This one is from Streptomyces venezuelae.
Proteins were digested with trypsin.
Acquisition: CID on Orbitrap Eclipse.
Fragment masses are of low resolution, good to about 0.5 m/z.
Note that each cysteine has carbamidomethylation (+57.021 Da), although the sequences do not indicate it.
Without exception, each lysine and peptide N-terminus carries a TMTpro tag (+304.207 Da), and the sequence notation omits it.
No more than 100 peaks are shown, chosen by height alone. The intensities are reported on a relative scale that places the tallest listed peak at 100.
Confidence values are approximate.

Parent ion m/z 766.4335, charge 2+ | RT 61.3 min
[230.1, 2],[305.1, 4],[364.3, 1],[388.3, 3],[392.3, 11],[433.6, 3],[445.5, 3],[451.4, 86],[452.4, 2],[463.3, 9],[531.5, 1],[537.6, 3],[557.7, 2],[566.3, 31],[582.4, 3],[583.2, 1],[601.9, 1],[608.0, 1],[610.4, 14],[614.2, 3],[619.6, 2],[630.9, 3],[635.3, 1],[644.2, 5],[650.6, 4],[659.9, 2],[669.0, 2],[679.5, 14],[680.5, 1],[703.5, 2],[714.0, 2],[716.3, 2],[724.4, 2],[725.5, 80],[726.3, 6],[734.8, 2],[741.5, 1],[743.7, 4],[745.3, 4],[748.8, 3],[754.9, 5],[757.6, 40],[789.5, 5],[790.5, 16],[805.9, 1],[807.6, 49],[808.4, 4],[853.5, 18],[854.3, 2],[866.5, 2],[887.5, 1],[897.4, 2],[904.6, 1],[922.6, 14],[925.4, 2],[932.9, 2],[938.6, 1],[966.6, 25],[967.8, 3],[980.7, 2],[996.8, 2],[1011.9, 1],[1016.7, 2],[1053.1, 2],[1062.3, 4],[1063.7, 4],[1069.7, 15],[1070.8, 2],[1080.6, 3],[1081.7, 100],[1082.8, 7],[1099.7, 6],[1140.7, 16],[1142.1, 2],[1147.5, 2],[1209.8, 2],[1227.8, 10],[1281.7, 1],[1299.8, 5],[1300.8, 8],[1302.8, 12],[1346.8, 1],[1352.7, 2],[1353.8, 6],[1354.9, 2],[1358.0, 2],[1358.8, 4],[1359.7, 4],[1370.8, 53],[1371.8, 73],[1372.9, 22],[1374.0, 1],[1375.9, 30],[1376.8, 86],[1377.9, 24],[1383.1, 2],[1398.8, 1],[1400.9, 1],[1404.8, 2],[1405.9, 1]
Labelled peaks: {"392.3": "b1", "445.5": "b2-18", "451.4": "y1", "452.4": "y1 13C", "463.3": "b2", "566.3": "y2", "582.4": "a3", "610.4": "b3", "679.5": "y3", "680.5": "y3 13C", "725.5": "b4", "726.3": "b4 13C", "757.6": "precursor-18^2+", "789.5": "y4-18", "790.5": "y4-17", "807.6": "y4", "808.4": "y4 13C", "853.5": "b5", "922.6": "y5", "966.6": "b6", "967.8": "b6 13C", "1063.7": "b7-18", "1069.7": "y6", "1070.8": "y6 13C", "1081.7": "b7", "1082.8": "b7 13C", "1140.7": "y7"}
Leading candidate: SAFDQIDK
Match confidence: almost certain
PTMs: only the fixed ones
Chemical formula: C56[13C]14H112N12[15N]4O21
Calculated mass: 1530.8539 Da
Precursor error: -1.0 ppm
Explained intensity: 55%
Backbone bonds with an ion: 7 of 7
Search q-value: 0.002
Protein: Elongation factor Tu (tuf, A0A5P2BKF2)
Position in protein: 47-54
Protein's organism: Streptomyces venezuelae
Neutral mass: 1530.852 Da
Cleavage: one end was not made by the enzyme
Residues whose order the peaks leave open: none